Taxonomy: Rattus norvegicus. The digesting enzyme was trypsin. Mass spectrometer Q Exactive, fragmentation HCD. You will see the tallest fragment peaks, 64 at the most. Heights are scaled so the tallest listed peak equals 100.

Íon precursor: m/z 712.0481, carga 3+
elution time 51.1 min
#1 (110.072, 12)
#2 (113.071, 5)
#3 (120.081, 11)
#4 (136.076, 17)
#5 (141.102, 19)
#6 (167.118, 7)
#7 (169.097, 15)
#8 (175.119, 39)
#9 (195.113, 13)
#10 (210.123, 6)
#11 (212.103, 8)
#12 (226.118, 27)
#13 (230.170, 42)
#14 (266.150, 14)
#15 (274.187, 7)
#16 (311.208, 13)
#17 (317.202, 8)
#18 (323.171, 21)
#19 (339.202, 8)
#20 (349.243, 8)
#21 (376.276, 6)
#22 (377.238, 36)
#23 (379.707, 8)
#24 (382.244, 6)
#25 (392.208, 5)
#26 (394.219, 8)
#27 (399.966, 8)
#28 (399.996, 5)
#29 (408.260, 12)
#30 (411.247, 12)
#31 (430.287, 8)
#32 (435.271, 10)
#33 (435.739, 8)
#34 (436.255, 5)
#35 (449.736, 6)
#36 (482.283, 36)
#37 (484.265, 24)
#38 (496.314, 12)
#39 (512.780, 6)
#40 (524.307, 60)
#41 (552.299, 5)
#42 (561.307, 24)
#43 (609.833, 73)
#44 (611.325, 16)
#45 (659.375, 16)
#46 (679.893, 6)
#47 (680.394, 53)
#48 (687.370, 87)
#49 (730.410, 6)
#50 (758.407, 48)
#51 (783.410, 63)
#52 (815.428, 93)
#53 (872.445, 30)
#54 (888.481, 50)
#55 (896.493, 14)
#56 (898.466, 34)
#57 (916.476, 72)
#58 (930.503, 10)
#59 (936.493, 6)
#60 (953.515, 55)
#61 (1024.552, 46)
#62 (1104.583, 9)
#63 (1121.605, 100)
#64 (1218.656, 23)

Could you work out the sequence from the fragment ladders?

For precursor m/z 712.0481 and charge 3+: neutral mass 2133.122 Da.

y series, read from the C-terminus, beginning at water plus a proton (19.018):
y1 175.119: +156.101 = R
y2 274.187: +99.068 = V
y3 411.247: +137.060 = H
y4 482.283: +71.036 = A
y5 611.325: +129.042 = E
y7 783.410: +172.085 = maybe A + T; order not shown
y8 896.493: +113.083 = L/I
y9 953.515: +57.022 = G
y10 1024.552: +71.037 = A
y11 1121.605: +97.053 = P
y12 1218.656: +97.051 = P
MH+ exceeds the last y ion by 915.47, corresponding to an unread stretch

We read the b series from the N-terminus, starting from a proton (1.007):
b1 377.238: +376.231 = F with the terminal +229.16
b2 524.307: +147.069 = F
b3 687.370: +163.063 = Y
b4 758.407: +71.037 = A
b5 815.428: +57.021 = G
b6 916.476: +101.048 = T

That gives [TMT6plex]-FFYAGTPPAGL[172.085 Da]EAHVR; these steps do not settle the rest. Each L may be isoleucine.

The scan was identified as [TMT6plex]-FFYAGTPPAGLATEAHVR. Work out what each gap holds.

172.085: AT, 172.085 by calculation
Total: 2133.121 Da calculated, 2133.122 Da from the precursor.

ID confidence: 99%
Fragment assignments: 110.072: imm. H | 120.081: imm. F | 136.076: imm. Y | 141.102: internal-PA-CO | 167.118: internal-PP-CO | 169.097: internal-PA | 175.119: y1 | 195.113: internal-PP | 226.118: internal-PAG | 230.170: intact tag | 266.150: internal-PPA | 274.187: y2 | 323.171: internal-PPAG | 339.202: internal-PAGL | 349.243: a1 | 377.238: b1 | 392.208: y7^2 | 394.219: y3-NH3 | 411.247: y3 | 436.255: internal-PPAGL | 482.283: y4 | 496.314: a2 | 512.780: y10^2 | 524.307: b2 | 552.299: y11-H2O^2 | 561.307: y11^2 | 609.833: y12^2 | 611.325: y5 | 659.375: a3 | 687.370: b3 | 730.410: a4 | 758.407: b4 | 783.410: y7 | 815.428: b5 | 888.481: a6 | 896.493: y8 | 898.466: b6-H2O | 916.476: b6 | 936.493: y9-NH3 | 953.515: y9 | 1024.552: y10 | 1104.583: y11-NH3 | 1121.605: y11 | 1218.656: y12